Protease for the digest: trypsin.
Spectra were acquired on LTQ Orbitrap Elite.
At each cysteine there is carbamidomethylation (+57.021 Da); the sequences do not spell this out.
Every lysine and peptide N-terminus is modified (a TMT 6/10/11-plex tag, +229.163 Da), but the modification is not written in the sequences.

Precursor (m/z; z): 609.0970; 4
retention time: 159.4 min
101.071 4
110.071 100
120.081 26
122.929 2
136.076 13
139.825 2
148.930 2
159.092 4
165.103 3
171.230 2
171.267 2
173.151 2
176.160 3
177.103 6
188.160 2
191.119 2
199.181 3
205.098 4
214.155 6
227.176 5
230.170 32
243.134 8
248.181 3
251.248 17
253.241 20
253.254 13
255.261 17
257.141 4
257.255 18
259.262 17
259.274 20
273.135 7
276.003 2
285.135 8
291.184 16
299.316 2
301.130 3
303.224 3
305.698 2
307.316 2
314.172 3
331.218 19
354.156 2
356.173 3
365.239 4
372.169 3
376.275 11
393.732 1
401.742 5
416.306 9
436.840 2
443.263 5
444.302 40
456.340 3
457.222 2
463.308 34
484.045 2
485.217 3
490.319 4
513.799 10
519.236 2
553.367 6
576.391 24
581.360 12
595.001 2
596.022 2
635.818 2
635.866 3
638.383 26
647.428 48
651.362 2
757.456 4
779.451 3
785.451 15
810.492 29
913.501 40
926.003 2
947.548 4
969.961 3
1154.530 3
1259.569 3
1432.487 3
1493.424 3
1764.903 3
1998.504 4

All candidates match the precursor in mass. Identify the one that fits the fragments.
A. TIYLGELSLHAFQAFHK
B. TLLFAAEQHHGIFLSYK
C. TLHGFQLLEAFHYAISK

(C)
Count the b and y ions that match: 4 for A, 3 for B and 14 for C.

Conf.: 99%
Labelled peaks:
101.071 imm Q
110.071 imm H
120.081 imm F
136.076 imm Y
177.103 int GF-CO
199.181 int LL-CO
205.098 int GF
227.176 int LL
230.170 tag ion
243.134 int LE
257.141 int FH-CO
273.135 int HY-CO
285.135 int FH
291.184 b(3)^2
301.130 int HY
303.224 a(1)
314.172 int LEA
331.218 b(1)
356.173 int AFH
372.169 int HYA
376.275 y(1)
416.306 a(2)
444.302 b(2)
463.308 y(2)
485.217 int EAFH
513.799 b(7)^2
519.236 int AFHY
553.367 a(3)
576.391 y(3)
581.360 b(3)
638.383 b(4)
647.428 y(4)
757.456 a(5)
785.451 b(5)
810.492 y(5)
913.501 b(6)
947.548 y(6)